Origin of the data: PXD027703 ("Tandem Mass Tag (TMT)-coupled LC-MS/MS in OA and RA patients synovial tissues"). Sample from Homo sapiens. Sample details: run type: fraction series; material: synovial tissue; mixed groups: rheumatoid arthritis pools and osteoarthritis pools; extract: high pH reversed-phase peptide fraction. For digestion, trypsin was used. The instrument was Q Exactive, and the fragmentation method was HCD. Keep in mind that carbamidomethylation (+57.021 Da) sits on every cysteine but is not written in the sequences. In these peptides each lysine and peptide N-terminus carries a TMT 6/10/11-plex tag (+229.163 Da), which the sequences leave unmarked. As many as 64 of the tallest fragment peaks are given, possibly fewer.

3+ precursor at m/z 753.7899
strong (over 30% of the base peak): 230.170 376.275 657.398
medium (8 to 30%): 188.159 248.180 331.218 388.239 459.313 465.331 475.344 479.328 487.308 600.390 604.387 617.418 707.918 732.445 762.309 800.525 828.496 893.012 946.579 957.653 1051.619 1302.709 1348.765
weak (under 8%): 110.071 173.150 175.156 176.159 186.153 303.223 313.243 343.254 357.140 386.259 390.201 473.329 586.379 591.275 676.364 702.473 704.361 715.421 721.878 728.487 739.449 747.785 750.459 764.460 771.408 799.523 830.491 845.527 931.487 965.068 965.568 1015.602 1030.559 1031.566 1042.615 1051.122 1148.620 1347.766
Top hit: TGVLKPGSDTLQEVK (confident)
Modified residues: only the fixed ones
Precursor mass error: +1.1 ppm
Bond coverage: 11 of 14
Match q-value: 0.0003
Source protein: Chymase (CMA1, P23946)
Taxon: Homo sapiens
Precursor neutral mass: 2258.348 Da
Peaks accounted for: 376.275 -> y1, 475.344 -> y2, 604.387 -> y3, 732.445 -> y4, 845.527 -> y5, 946.579 -> y6, 1302.709 -> y10, 830.491 -> y11^2+, 965.068 -> y14^2+, 331.218 -> b1, 388.239 -> b2, 487.308 -> b3, 600.390 -> b4, 957.653 -> b5, 479.328 -> b5^2+, 657.398 -> b9^2+, 707.918 -> b10^2+, 764.460 -> b11^2+, 828.496 -> b12^2+, 893.012 -> b13^2+, 586.379 -> y3-H2O, 715.421 -> y4-NH3, 303.223 -> a1, 459.313 -> a3, 747.785 -> precursor-H2O^3+, 357.140 -> int(PGSD), 230.170 -> whole tag, 965.568 -> y14^2+ iso1
Another precursor seems to contribute: CGSGIVGAVVK, 2+, precursor 752.95. Ions: 591.275 -> b4, 702.473 -> y5, 704.361 -> b5, 931.487 -> b8, 1030.559 -> b9